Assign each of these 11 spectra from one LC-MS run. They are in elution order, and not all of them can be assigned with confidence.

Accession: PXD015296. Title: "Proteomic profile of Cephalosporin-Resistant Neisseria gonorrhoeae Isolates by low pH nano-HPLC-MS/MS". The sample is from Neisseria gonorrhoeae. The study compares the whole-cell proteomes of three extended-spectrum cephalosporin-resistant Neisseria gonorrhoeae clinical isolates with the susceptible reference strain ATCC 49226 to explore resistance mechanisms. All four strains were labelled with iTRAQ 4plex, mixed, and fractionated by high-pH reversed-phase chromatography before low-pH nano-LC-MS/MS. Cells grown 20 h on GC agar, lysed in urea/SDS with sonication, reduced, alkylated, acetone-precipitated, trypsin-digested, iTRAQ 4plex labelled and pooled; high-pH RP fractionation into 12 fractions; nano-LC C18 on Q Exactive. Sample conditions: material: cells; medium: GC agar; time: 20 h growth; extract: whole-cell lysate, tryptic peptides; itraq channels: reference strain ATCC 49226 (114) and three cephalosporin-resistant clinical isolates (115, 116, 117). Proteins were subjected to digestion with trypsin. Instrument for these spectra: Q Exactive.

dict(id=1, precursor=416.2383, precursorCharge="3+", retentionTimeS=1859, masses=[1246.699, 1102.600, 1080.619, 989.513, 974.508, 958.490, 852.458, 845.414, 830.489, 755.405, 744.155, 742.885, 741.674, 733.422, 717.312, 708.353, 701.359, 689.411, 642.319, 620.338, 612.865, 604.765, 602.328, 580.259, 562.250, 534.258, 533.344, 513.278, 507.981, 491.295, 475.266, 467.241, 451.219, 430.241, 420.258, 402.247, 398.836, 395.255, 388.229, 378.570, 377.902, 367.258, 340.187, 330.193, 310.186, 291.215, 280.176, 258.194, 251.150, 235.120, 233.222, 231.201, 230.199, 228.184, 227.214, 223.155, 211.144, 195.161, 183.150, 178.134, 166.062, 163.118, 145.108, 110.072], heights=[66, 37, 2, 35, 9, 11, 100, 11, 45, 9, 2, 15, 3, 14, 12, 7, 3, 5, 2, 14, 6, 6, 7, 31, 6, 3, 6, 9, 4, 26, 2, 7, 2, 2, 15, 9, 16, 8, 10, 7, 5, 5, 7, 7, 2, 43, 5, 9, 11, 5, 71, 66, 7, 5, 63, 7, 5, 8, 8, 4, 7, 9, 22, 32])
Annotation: {"852.458": "y6", "1246.699": "precursor", "291.215": "y1", "989.513": "y7", "110.072": "Imm-H", "491.295": "y3", "145.108": "cleaved tag", "420.258": "y2", "258.194": "b1", "402.247": "y2-18", "755.405": "y5", "395.255": "b2", "230.199": "a1", "562.250": "int PLE[+21.9819]AE", "367.258": "a2", "642.319": "y4"}
ID: [+144.1021]-LHPLEAEK[+144.1021] plus a sodium ion in place of a proton (+21.982 Da), site not determined (prob. 90%)

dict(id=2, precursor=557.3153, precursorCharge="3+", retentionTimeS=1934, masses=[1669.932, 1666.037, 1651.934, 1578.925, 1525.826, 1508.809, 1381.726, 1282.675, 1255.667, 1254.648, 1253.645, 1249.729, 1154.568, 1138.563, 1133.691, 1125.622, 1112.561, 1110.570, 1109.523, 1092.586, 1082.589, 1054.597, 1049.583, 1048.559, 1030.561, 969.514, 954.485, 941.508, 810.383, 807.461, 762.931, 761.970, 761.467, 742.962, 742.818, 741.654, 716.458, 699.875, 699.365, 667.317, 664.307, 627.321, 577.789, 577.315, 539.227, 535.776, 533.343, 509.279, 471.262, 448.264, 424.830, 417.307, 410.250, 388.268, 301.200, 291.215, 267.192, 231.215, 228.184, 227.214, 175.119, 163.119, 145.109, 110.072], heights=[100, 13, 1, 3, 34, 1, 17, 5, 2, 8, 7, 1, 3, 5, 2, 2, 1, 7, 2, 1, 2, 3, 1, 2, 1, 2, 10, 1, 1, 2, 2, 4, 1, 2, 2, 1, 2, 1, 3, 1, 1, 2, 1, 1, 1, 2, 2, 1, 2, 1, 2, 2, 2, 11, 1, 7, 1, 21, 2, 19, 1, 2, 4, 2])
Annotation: none
ID: unassigned

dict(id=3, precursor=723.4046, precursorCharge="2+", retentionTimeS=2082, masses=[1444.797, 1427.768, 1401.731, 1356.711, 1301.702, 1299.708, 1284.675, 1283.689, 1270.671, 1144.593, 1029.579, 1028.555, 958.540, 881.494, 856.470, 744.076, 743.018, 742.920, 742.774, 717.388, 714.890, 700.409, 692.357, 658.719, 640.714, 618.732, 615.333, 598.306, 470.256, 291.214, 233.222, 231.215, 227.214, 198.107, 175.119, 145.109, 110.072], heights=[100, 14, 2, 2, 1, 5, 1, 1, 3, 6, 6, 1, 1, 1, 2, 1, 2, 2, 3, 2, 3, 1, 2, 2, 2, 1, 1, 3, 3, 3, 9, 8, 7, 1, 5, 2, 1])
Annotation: {"1444.797": "precursor", "1029.579": "y9", "1144.593": "y10", "175.119": "y1", "598.306": "b4-17", "1270.671": "b10", "470.256": "b3-17", "145.109": "cleaved tag", "856.470": "b6", "717.388": "y6", "615.333": "b4", "958.540": "y8", "1028.555": "b8"}
ID: [+144.1021]-RDAQIQTALER picked at isotope +1 (prob. 99%)
Theoretical neutral mass: 1443.7916 Da
Explained intensity: 64%
Taxon: Neisseria gonorrhoeae

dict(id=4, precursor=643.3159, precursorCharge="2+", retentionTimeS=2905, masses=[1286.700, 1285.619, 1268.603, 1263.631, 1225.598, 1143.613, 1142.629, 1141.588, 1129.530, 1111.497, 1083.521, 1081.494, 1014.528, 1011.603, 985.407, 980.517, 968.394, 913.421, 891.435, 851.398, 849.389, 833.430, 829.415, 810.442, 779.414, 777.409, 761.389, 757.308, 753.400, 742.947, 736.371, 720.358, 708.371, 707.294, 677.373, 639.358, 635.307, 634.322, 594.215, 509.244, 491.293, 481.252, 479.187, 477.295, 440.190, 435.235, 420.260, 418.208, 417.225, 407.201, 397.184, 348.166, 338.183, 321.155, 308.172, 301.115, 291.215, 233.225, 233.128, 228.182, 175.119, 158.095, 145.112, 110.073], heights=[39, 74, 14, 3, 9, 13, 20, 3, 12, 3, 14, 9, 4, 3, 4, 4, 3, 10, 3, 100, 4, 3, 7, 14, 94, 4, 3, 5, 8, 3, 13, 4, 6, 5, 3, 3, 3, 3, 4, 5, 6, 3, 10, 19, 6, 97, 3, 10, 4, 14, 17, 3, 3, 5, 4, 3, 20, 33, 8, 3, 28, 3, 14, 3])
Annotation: none
ID: unassigned

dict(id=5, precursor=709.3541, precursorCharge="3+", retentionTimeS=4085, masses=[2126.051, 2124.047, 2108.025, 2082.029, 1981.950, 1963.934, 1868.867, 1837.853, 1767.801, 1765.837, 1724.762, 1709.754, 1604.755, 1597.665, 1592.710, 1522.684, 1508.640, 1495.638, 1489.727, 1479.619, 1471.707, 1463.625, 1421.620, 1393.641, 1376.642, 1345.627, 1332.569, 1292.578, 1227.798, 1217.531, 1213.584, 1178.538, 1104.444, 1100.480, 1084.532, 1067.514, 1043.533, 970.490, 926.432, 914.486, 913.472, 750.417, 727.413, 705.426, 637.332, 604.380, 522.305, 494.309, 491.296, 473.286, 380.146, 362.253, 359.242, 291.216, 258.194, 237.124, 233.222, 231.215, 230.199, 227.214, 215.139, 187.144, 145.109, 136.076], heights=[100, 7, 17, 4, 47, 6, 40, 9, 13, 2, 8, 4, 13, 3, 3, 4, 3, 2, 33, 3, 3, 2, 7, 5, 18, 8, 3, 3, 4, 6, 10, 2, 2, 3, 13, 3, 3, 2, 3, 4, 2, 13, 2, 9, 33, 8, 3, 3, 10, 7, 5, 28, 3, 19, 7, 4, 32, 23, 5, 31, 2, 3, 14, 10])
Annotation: {"2126.051": "precursor", "1868.867": "y14", "1489.727": "y11", "637.332": "b4", "362.253": "y2", "291.216": "y1", "1376.642": "y10", "145.109": "cleaved tag", "1604.755": "y12", "750.417": "b5", "1767.801": "y13", "136.076": "Imm-Y", "1213.584": "y9", "491.296": "y3", "705.426": "y5", "604.380": "y4", "258.194": "b1", "1421.620": "b10", "473.286": "y3-18", "230.199": "a1", "1393.641": "a10", "380.146": "int TYD", "1522.684": "b11", "359.242": "b2", "926.432": "y14-17^2", "1292.578": "b9", "494.309": "a3", "522.305": "b3", "187.144": "int TL-28", "1471.707": "y11-18", "1178.538": "b8", "215.139": "int TL", "913.472": "b6"}
ID: [+144.1021]-LTYDLYENNETLEAK[+144.1021] + a sodium ion in place of a proton (+21.982 Da) (site open) (prob. 90%)

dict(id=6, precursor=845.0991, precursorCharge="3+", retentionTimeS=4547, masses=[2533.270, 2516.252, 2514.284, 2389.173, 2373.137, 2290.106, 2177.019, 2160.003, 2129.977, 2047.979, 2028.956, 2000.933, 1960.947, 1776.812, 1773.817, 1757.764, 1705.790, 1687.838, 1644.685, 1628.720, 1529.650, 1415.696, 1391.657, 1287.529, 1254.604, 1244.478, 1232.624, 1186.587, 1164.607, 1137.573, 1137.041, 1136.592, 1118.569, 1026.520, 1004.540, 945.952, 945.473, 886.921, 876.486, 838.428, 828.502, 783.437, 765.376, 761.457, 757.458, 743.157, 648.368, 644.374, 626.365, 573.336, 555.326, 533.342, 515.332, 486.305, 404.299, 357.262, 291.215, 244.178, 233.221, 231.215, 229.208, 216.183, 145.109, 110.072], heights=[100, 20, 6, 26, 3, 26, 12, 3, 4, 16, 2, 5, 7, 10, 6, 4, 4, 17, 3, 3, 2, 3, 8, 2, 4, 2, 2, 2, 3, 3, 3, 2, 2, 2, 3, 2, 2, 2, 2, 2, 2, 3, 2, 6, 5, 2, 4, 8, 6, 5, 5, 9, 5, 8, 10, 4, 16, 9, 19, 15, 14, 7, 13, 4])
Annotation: {"2533.270": "precursor", "2290.106": "y20", "291.215": "y1", "2047.979": "y18", "145.109": "cleaved tag", "2177.019": "y19", "1776.812": "y15", "404.299": "y2", "533.342": "y3", "244.178": "b1", "644.374": "b5", "486.305": "b3", "216.183": "a1", "1960.947": "y17", "761.457": "y5", "626.365": "b5-18", "573.336": "b4", "757.458": "b6", "555.326": "b4-18", "2000.933": "b18", "515.332": "y3-18", "110.072": "Imm-H", "648.368": "y4", "2129.977": "b19", "357.262": "b2", "1705.790": "y14", "1004.540": "y8", "1164.607": "b10", "2160.003": "y19-17", "1137.041": "y20-17^2", "1415.696": "b12", "1232.624": "y10", "765.376": "b13^2", "886.921": "b16^2", "828.502": "b7", "876.486": "y6"}
ID: [+144.1021]-VLESAIANAEHNNGADIDELK[+144.1021], carrying a sodium ion in place of a proton (+21.982 Da) at an undetermined site (prob. 90%)
Taxon: Neisseria gonorrhoeae

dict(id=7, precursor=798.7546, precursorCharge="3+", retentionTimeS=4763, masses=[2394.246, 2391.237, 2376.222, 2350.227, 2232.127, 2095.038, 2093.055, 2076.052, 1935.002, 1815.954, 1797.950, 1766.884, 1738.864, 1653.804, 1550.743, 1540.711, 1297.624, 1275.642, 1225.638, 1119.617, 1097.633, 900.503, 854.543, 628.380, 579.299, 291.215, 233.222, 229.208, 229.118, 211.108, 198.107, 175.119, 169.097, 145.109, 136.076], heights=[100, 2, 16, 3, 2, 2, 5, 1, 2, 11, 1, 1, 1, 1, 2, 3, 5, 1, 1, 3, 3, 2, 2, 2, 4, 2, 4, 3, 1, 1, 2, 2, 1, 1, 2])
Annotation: {"2394.246": "precursor", "1815.954": "y17", "1297.624": "b10", "579.299": "b3", "1097.633": "y10", "1540.711": "b12", "175.119": "y1", "136.076": "Imm-Y", "628.380": "y6", "854.543": "y8", "145.109": "cleaved tag", "1766.884": "b14", "1653.804": "b13", "1797.950": "y17-18"}
ID: [+144.1021]-RYDGLTVNPDNEILPVLGSR with a sodium ion in place of a proton (+21.982 Da); the site is not settled (prob. 40%); something unlisted (prob. 60%)

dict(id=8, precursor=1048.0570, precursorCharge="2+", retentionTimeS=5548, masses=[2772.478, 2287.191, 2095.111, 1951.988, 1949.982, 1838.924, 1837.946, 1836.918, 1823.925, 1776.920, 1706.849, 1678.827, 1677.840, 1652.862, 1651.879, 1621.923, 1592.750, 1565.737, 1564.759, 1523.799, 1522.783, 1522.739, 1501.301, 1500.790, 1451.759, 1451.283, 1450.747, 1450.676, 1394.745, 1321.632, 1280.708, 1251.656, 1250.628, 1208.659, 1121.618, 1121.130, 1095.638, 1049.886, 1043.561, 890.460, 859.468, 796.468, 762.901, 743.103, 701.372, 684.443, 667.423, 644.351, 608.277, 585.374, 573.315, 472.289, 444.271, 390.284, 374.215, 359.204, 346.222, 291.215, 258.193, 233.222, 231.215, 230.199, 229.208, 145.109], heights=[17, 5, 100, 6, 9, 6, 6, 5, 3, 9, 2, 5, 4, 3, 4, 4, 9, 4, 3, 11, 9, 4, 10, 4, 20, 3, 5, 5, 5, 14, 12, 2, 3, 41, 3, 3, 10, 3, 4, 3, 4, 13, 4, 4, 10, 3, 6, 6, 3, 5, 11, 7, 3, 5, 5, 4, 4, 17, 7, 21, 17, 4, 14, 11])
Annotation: {"2095.111": "precursor", "1208.659": "y10", "1451.759": "y12", "291.215": "y1", "1321.632": "b10", "145.109": "cleaved tag", "573.315": "b3", "701.372": "b5", "1592.750": "b13", "258.193": "b1", "644.351": "b4", "390.284": "y2", "1394.745": "y11", "1450.676": "b11", "230.199": "a1", "444.271": "b2", "1564.759": "a13"}
ID: [+144.1021]-LWEAGWPTVDEAALVK[+144.1021] and a sodium ion in place of a proton (+21.982 Da), position not fixed by the fragments (prob. 90%)
Taxon: Neisseria gonorrhoeae

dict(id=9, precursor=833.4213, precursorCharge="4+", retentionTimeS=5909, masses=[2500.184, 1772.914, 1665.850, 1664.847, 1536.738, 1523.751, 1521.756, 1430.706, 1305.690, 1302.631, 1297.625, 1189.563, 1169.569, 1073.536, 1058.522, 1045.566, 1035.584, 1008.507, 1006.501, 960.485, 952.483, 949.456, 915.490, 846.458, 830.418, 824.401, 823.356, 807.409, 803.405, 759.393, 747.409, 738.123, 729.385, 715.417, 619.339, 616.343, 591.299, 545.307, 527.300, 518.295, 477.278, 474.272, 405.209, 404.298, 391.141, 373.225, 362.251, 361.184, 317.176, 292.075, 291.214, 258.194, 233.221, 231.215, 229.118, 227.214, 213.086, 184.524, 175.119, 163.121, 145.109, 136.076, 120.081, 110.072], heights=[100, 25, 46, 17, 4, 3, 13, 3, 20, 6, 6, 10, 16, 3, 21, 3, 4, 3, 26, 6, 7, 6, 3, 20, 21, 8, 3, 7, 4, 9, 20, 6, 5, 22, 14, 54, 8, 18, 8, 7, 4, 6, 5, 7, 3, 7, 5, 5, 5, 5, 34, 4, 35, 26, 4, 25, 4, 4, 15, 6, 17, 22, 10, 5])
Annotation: {"2500.184": "y19-18", "616.343": "b5", "1006.501": "y8", "1772.914": "b14", "715.417": "b6", "136.076": "Imm-Y", "747.409": "y6", "846.458": "y7", "545.307": "b4", "145.109": "cleaved tag", "1169.569": "y9", "175.119": "y1", "619.339": "y5", "527.300": "b4-18", "373.225": "b2", "518.295": "y4", "474.272": "b3", "960.485": "b15^2", "1297.625": "y10", "405.209": "y3", "729.385": "y6-18", "213.086": "int PD", "258.194": "b1", "1536.738": "y25^2", "229.118": "int LD", "1008.507": "b16-17^2"}
ID: [+144.1021]-IDTAAVPDSEEK[+144.1021]LDM[+15.9949]LQYC[+57.0215]VQTLTER picked at isotope +1 (prob. 99%)
Theoretical neutral mass: 3328.6410 Da
Explained intensity: 52%

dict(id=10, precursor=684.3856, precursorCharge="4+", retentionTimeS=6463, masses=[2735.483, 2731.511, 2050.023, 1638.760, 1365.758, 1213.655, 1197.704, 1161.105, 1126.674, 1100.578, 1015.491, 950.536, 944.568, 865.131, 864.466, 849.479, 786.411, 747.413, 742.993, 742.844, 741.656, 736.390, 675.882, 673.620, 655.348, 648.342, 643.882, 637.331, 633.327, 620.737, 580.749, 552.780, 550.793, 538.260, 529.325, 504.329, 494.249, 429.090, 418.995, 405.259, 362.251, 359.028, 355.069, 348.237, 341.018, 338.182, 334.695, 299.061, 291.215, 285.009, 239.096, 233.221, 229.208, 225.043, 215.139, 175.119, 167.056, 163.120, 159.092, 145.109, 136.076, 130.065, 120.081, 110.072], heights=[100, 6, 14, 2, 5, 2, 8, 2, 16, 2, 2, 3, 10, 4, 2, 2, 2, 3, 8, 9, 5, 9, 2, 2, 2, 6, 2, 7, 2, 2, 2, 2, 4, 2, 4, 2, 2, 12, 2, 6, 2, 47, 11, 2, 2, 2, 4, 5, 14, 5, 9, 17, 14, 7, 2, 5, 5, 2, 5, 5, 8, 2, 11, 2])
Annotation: {"1126.674": "b8-18", "944.568": "b6", "736.390": "y6", "136.076": "Imm-Y", "1197.704": "b9-18", "637.331": "y5", "175.119": "y1", "145.109": "cleaved tag", "529.325": "b7^2", "950.536": "y8", "643.882": "b10^2", "338.182": "y2", "538.260": "y4", "849.479": "y7"}
ID: [+144.1021]-K[+144.1021]VAVEEISAAIAN[+0.9840]AQTLVVAEYR (prob. 65%); [+144.1021]-K[+144.1021]VAVEEISAAIANAQ[+0.9840]TLVVAEYR (prob. 20%); [+144.1021]-K[+144.1021]VAVEEISAAIANAQTLVVAEYR picked at isotope +1 (prob. 5%)
Taxon: Neisseria gonorrhoeae

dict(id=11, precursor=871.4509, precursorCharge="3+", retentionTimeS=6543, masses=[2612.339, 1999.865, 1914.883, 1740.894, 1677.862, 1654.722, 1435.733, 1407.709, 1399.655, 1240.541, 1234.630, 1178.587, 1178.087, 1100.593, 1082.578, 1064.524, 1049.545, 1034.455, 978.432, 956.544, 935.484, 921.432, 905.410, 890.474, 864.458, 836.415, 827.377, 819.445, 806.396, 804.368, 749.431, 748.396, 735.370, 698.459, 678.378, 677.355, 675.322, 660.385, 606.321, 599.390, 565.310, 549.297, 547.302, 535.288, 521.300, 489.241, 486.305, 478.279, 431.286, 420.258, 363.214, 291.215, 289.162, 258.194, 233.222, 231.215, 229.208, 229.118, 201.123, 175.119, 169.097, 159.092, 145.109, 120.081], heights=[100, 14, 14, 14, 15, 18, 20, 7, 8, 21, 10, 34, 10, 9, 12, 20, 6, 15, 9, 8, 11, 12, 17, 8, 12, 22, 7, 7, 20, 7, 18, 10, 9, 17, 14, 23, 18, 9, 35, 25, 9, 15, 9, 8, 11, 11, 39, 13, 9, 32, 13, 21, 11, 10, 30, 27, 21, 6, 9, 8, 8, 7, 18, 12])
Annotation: none
ID: unassigned